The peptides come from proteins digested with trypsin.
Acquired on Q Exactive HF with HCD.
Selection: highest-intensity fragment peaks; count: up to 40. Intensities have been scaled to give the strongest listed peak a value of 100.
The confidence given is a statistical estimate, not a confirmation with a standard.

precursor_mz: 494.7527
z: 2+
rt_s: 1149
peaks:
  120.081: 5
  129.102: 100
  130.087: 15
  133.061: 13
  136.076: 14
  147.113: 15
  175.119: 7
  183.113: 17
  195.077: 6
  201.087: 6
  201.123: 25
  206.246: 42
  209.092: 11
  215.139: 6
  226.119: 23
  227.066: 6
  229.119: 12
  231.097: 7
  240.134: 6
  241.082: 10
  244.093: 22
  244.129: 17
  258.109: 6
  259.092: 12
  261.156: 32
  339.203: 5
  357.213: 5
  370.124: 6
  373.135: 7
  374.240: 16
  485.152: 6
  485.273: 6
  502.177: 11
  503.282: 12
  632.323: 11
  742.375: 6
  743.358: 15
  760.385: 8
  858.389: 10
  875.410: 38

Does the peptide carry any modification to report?
No, nothing to report.

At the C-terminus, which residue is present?
Residue: lysine (K).

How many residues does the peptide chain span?
Its length is 8 residues.

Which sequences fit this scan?
IDQEELNK (99%)

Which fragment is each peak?
y1-H2O+ 129.102
y7+ 875.410
y2+ 261.156
a2+ 201.123
internal-DQ 244.093
y2-NH3+ 244.129
y3+ 374.240
y1-NH3+ 130.087
y6-NH3+ 743.358
y1+ 147.113
b2+ 229.119
internal-EE 259.092
y4+ 503.282
internal-DQEE 502.177
y5+ 632.323
internal-EE-H2O 241.082
y7-NH3+ 858.389
y6+ 760.385
internal-DQE 373.135
internal-EE-CO 231.097
y6-H2O+ 742.375
internal-QE 258.109
y4-H2O+ 485.273
y3-NH3+ 357.213

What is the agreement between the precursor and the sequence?
That is an error of +3.6 ppm, since the calculated m/z is 494.7509.

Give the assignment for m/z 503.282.
At m/z 503.282 the ion is y4+, which denotes the last 4 residues (ELNK), charge 1+.

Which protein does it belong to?
Heat shock protein HSP 90-alpha A2 (HSP90AA2P, Q14568), residues 284 to 291 (shared; other genes: 3).